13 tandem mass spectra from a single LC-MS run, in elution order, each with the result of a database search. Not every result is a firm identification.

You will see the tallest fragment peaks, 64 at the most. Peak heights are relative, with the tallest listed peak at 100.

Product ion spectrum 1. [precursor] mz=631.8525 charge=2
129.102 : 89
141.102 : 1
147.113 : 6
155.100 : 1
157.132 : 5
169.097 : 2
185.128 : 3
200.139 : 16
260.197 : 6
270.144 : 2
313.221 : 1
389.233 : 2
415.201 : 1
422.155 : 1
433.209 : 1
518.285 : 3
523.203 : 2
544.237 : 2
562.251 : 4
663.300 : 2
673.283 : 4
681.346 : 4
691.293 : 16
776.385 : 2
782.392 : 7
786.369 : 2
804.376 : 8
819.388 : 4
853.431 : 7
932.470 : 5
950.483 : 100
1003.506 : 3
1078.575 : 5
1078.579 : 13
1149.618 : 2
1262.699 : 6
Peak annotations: 147.113 (y1 +K); 260.197 (y2 +I); 518.285 (y4 +EE); 681.346 (y5 +Y); 782.392 (y6 +T); 853.431 (y7 +A); 950.483 (y8 +P); 1078.579 (y9 +K); 1149.618 (y10 +A); 185.128 (b2 +LA); 313.221 (b3 +K); 1003.506 (b9); 129.102 (y1-H2O); 932.470 (y8-H2O); 157.132 (a2); 1262.699 (prec); 141.102 (internal PA-CO); 169.097 (internal PA); 200.139 (internal AK); 270.144 (internal PAT); 422.155 (internal YEE); 433.209 (internal PATY); 523.203 (internal TYEE); 562.251 (internal PATYE); 691.293 (internal PATYEE)
Shortlist:
- LAKPATYEEIK 99%
Measured neutral mass: 1261.690 Da; Order taken from the database: none

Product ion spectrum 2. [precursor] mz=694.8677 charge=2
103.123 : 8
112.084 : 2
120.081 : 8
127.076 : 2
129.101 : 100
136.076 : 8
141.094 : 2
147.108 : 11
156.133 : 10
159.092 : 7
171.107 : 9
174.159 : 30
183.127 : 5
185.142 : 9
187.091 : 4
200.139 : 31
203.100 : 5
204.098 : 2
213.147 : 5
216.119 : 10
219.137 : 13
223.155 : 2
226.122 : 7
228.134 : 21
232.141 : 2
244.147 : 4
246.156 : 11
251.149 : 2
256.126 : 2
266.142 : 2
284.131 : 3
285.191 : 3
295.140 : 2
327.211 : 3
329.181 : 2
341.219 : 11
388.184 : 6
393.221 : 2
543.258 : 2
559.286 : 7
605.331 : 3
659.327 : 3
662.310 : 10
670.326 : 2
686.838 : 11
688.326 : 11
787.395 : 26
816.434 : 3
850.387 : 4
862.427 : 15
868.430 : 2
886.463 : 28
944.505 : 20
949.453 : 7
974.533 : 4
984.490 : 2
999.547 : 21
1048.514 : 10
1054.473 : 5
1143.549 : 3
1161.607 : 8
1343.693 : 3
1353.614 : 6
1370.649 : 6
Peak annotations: nothing assigned
Shortlist: unknown
Measured neutral mass: 1387.721 Da

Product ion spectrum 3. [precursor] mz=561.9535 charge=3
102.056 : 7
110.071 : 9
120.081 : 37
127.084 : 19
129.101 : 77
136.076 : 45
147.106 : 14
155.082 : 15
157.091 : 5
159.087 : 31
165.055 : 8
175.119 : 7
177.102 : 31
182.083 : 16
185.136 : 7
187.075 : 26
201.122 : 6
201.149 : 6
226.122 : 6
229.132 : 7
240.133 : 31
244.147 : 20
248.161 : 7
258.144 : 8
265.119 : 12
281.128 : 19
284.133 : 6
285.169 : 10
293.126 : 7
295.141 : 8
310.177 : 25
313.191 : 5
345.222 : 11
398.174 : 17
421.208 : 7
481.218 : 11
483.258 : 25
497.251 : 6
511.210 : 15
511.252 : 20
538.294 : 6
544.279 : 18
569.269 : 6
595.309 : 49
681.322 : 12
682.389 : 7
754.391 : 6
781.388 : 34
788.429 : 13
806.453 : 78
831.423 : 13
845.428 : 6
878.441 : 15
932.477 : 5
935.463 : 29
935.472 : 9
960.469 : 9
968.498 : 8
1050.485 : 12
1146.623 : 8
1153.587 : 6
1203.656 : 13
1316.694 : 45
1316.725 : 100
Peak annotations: nothing assigned
Shortlist: unassigned
Measured neutral mass: 1682.839 Da

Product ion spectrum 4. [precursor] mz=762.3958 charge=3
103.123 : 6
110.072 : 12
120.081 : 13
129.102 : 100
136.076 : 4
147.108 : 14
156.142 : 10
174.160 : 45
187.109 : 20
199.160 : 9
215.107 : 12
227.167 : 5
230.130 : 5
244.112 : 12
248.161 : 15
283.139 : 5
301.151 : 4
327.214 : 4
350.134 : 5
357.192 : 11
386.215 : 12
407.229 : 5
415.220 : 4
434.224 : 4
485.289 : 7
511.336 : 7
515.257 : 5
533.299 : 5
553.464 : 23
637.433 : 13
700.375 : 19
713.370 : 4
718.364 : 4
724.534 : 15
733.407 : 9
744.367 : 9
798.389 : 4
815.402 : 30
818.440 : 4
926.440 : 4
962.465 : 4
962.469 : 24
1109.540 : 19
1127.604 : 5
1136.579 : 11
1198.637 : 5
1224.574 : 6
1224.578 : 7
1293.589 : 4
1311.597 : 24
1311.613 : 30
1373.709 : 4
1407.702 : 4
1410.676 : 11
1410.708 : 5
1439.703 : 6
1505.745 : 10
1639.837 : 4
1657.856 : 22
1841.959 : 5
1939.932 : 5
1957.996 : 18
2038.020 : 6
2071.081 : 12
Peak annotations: 248.161 (y2 +TK); 434.224 (y4 +AD); 533.299 (y5 +V); 733.407 (y7 +TV); 1127.604 (y11); 1198.637 (y12 +A); 1657.856 (y16); 1957.996 (y19 +DGK); 2071.081 (y20 +I); 1439.703 (b14); 2038.020 (b20); 129.102 (y1-H2O); 1639.837 (y16-H2O); 187.109 (a2); 301.151 (internal DGK); 110.072 (H immonium); 120.081 (F immonium)
Shortlist:
- DVIDGKPTNFAGSHLTVVADTK 90%
Measured neutral mass: 2284.166 Da; Order taken from the database: D1-V2, D4-K6, P7-F10, G12-H14, T16-V17, A19-D20, T21-K22

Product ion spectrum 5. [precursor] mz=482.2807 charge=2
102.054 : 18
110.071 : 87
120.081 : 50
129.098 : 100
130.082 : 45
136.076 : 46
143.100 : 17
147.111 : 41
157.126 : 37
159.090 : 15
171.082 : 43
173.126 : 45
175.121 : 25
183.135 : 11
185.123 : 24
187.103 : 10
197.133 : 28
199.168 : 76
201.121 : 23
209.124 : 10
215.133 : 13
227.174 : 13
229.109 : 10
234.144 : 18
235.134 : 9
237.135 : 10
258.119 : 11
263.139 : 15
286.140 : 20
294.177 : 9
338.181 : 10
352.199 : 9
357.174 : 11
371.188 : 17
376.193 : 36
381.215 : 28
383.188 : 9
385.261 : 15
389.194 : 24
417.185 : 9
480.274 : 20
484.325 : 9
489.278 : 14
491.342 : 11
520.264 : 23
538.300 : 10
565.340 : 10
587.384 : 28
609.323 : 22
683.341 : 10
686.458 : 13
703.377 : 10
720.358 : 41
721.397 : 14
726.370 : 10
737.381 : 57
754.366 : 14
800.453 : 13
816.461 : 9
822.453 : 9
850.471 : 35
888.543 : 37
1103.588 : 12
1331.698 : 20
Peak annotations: 147.111 (y1 +K); 234.144 (y2 +S); 381.215 (y3 +F); 480.274 (y4 +V); 609.323 (y5 +E); 737.381 (y6 +Q); 850.471 (y7 +L); 227.174 (b2 +LL); 720.358 (y6-NH3); 565.340 (b5-H2O); 357.174 (internal QEV); 102.054 (E immonium); 120.081 (F immonium)
Shortlist:
- LLQEVFSK 99%
Measured neutral mass: 962.547 Da; Order taken from the database: none

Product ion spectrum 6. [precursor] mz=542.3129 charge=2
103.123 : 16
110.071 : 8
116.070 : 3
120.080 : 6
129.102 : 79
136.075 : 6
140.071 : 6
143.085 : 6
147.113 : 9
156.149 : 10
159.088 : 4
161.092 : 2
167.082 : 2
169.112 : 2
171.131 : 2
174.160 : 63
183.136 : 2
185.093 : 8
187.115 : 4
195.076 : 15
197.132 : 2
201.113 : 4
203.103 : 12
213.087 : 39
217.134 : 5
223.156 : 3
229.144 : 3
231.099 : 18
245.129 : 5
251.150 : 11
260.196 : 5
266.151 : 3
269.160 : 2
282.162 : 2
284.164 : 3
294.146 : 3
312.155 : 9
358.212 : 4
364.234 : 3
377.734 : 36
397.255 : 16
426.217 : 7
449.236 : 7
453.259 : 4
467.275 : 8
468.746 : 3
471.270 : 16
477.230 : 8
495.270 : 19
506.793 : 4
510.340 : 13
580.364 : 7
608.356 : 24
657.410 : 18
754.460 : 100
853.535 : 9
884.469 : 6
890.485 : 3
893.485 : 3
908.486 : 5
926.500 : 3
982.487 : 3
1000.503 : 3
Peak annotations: 147.113 (y1 +K); 260.196 (y2 +L); 397.255 (y3 +H); 510.340 (y4 +L); 657.410 (y5 +F); 754.460 (y6 +P); 377.734 (y6²⁺); 853.535 (y7 +V); 231.099 (b2 +ET); 129.102 (y1-H2O); 213.087 (b2-H2O); 312.155 (b3-H2O); 203.103 (a2); 217.134 (internal PF-CO); 223.156 (internal LH-CO); 245.129 (internal PF); 251.150 (internal LH); 358.212 (internal PFL); 364.234 (internal LHL); 495.270 (internal PFLH); 608.356 (internal PFLHL); 110.071 (H immonium); 120.080 (F immonium)
Shortlist:
- ETVPFLHLK 99%
Measured neutral mass: 1082.611 Da; Order taken from the database: E1-T2

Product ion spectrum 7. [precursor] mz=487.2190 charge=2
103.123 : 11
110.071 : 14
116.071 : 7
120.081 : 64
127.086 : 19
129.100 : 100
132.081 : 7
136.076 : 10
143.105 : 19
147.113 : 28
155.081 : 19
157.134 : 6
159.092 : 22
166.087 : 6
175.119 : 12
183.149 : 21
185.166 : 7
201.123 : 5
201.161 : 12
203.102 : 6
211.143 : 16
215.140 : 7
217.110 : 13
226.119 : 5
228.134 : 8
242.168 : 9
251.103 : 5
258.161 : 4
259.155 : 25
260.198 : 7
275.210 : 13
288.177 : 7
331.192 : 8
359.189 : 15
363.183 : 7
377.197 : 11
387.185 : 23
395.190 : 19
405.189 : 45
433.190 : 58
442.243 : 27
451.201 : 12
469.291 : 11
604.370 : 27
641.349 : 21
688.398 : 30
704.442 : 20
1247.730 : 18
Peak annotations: nothing assigned
Shortlist: unknown
Measured neutral mass: 972.423 Da

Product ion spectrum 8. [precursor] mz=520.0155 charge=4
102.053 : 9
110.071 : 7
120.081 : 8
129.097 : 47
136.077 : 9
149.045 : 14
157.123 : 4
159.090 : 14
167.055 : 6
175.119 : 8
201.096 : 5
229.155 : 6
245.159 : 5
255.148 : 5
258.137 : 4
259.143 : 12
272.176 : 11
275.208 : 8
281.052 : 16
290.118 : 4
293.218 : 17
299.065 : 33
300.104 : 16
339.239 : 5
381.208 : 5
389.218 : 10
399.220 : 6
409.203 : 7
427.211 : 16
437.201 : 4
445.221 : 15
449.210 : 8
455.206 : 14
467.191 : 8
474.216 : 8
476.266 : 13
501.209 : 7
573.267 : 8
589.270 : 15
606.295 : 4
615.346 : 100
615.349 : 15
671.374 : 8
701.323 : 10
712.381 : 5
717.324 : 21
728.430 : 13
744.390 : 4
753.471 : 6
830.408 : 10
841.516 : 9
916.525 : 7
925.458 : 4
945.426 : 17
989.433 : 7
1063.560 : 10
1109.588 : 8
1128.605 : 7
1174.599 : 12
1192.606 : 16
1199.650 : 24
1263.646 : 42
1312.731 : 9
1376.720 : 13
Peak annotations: 275.208 (y2 +KK); 753.471 (y6); 916.525 (y7 +Y); 1063.560 (y8 +M[Oxidation]); 1192.606 (y9 +E); 1263.646 (y10 +A); 1376.720 (y11 +L); 573.267 (b5); 701.323 (b6 +Q); 1128.605 (y9-CH4SO); 1174.599 (y9-H2O); 1199.650 (y10-CH4SO); 1312.731 (y11-CH4SO); 744.390 (y12-NH3²⁺); 272.176 (a2); 110.071 (H immonium); 136.077 (Y immonium); 159.090 (W immonium)
Shortlist:
- WLSGEQLAEM[Oxidation]YHELVKK 99%
Measured neutral mass: 2076.033 Da; Order taken from the database: W1-E5, H12-V15

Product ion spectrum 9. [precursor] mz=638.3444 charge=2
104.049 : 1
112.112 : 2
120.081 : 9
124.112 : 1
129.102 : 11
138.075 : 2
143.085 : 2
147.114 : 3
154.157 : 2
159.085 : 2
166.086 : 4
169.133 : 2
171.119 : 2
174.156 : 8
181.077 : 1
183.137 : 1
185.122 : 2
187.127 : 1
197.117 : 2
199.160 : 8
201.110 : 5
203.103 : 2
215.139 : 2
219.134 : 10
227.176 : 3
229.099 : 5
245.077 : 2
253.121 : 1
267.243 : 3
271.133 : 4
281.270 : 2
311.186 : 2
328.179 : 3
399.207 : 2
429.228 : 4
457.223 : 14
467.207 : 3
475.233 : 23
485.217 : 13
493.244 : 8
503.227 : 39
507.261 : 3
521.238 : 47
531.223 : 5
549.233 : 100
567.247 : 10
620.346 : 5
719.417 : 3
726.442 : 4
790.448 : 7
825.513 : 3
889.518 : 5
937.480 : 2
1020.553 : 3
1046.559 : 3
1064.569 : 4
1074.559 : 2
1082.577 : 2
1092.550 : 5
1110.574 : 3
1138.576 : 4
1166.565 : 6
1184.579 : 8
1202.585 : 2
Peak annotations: 147.114 (y1 +K); 507.261 (y5); 620.346 (y6 +L); 719.417 (y7 +V); 790.448 (y8 +A); 889.518 (y9 +V); 1020.553 (y10 +M); 129.102 (y1-H2O)
Shortlist:
- ASPMVAVLAAAM[Oxidation]K 90%
Measured neutral mass: 1274.674 Da; Order taken from the database: A1-P3, A9-M12

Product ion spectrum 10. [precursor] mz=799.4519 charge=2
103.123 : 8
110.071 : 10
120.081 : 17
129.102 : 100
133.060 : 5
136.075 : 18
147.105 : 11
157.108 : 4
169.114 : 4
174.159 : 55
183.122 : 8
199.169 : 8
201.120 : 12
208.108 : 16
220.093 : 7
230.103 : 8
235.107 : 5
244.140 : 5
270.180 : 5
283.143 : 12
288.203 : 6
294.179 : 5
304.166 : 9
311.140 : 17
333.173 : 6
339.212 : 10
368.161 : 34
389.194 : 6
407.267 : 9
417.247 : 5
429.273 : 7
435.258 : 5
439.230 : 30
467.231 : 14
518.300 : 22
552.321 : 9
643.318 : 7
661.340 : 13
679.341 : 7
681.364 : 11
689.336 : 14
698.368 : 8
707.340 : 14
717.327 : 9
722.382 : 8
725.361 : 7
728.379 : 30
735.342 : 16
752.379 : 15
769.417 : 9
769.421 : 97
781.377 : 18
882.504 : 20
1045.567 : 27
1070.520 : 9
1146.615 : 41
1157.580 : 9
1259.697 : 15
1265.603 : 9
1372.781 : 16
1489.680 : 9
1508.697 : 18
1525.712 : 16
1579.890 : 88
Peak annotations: 288.203 (y2 +LR); 417.247 (y3 +E); 769.421 (y7); 882.504 (y8 +I); 1045.567 (y9 +Y); 1146.615 (y10 +T); 1259.697 (y11 +I); 1372.781 (y12 +I); 157.108 (y1-H2O); 208.108 (b2-H2O); 435.258 (b4-NH3); 136.075 (Y immonium)
Shortlist:
- QPIITYIPPTGELR 99%
Measured neutral mass: 1596.889 Da; Order taken from the database: Q1-P2, P8-G11, L13-R14

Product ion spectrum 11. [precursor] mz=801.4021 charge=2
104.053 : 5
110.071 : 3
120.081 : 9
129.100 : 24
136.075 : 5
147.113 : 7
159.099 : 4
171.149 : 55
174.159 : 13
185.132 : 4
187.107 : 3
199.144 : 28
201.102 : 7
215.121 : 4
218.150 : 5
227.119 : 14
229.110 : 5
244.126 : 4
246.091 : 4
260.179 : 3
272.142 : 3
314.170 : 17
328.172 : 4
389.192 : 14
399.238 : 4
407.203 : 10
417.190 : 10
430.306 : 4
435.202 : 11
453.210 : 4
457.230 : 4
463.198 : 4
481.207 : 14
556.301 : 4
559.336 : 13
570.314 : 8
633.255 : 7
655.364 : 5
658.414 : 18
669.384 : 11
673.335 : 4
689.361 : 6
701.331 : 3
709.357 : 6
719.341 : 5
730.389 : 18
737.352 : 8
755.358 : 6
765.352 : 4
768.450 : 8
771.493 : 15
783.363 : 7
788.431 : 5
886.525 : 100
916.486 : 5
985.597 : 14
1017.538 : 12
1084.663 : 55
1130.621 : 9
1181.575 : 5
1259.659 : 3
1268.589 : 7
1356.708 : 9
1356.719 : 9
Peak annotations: 147.113 (y1 +K); 689.361 (y5); 788.431 (y6 +V); 916.486 (y7 +Q); 1017.538 (y8 +T); 1130.621 (y9 +L); 1259.659 (y10 +E); 1356.719 (y11 +P); 246.091 (b2 +MN); 104.053 (M immonium)
Shortlist:
- MNPELTQVDQWLK 90%
Measured neutral mass: 1600.790 Da; Order taken from the database: M1-N2, D9-L12

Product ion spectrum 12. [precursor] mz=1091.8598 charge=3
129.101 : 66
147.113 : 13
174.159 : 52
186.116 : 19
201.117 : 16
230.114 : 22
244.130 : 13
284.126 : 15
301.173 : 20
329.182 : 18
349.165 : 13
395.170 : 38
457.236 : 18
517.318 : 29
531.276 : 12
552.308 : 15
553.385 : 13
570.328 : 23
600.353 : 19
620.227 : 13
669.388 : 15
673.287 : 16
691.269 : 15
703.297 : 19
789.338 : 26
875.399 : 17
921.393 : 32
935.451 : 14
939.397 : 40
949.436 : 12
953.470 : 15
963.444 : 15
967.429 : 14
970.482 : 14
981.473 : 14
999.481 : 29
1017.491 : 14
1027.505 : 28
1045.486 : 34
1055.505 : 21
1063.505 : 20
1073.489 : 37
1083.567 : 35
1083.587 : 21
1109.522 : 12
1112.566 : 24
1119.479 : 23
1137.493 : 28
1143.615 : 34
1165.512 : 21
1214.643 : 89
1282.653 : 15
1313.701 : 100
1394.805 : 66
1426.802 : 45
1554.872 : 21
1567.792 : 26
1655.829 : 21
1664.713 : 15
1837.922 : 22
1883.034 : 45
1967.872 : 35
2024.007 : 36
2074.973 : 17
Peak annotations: nothing assigned
Shortlist: unknown
Measured neutral mass: 3272.558 Da

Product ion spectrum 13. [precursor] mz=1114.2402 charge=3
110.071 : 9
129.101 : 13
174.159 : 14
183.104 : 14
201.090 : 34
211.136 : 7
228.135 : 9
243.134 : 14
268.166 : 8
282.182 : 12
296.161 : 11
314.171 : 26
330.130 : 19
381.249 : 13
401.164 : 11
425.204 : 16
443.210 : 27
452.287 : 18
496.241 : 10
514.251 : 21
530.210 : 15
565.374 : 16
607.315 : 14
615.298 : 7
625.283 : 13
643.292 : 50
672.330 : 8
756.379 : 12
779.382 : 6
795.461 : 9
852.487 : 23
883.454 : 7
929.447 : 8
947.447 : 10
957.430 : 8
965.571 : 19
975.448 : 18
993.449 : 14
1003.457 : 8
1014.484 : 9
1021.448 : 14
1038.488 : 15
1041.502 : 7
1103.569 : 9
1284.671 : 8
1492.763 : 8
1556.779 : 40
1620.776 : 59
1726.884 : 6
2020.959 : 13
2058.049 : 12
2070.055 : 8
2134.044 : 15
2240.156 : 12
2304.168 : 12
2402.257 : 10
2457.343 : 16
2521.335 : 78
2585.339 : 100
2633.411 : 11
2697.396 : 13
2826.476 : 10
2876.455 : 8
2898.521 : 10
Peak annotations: 607.315 (y5); 883.454 (y7 +YI); 1620.776 (y13); 2020.959 (y17); 2134.044 (y18 +I); 2304.168 (y20 +VA); 2585.339 (y23 +PLA); 2898.521 (y26 +AEI); 201.090 (b2 +EA); 314.171 (b3 +I); 443.210 (b4 +E); 514.251 (b5 +A); 643.292 (b6 +E); 756.379 (b7 +I); 129.101 (y1-H2O); 1556.779 (y13-CH4SO); 1726.884 (y15-CH4SO); 2070.055 (y18-CH4SO); 2240.156 (y20-CH4SO); 2521.335 (y23-CH4SO); 1284.671 (y23-NH3²⁺); 296.161 (b3-H2O); 425.204 (b4-H2O); 496.241 (b5-H2O); 625.283 (b6-H2O); 615.298 (a6); 243.134 (internal IE); 268.166 (internal GIP); 282.182 (internal PLA); 330.130 (internal EAE); 381.249 (internal PLAV); 452.287 (internal PLAVA); 565.374 (internal PLAVAI); 110.071 (H immonium)
Shortlist:
- EAIEAEIPLAVAITEGIPQHDM[Oxidation]LYIAEM[Oxidation]LK 90%
Measured neutral mass: 3339.699 Da; Order taken from the database: E1-A2, P8-A10, V11-A12, T14-I17, P18-L23, Y24-I25, A26-K30

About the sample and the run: Proteolysis was carried out with trypsin.